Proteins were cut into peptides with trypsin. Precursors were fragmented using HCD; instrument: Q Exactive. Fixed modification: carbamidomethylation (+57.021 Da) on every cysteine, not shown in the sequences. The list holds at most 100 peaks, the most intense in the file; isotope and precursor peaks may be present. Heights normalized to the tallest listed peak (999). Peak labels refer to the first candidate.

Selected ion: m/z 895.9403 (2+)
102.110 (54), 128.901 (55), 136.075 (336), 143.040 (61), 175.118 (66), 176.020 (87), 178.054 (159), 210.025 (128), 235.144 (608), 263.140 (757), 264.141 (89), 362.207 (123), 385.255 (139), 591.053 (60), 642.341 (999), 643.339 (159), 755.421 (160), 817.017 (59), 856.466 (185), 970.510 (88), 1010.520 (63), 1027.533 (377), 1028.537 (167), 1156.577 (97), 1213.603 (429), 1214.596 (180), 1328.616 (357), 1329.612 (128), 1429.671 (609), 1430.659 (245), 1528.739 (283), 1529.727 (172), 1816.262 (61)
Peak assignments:
* 175.118 = y(1) +R
* 385.255 = y(3) +PL
* 642.341 = y(5) +PC
* 755.421 = y(6) +L
* 856.466 = y(7) +T
* 970.510 = y(8) +N
* 1027.533 = y(9) +G
* 1156.577 = y(10) +E
* 1213.603 = y(11) +G
* 1328.616 = y(12) +D
* 1429.671 = y(13) +T
* 1528.739 = y(14) +V
* 263.140 = b(2) +YV
* 362.207 = b(3) +V
* 235.144 = a(2)
* 136.075 = imm(Y)
* 264.141 = b(2) isotope
* 643.339 = y(5) isotope
* 1028.537 = y(9) isotope
* 1329.612 = y(12) isotope
Sequence: YVVTDGEGNTLPCPLR
Confidence in the match: 99%
Formula: C77H123N21O26S | Theoretical neutral mass: 1789.8669 Da | Intensity explained: 82% | Bond coverage: 12 of 15 | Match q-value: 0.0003 | Neutral mass: 1789.866 Da | Stretches of unproven order: Y1-V2, P12-C13, P14-L15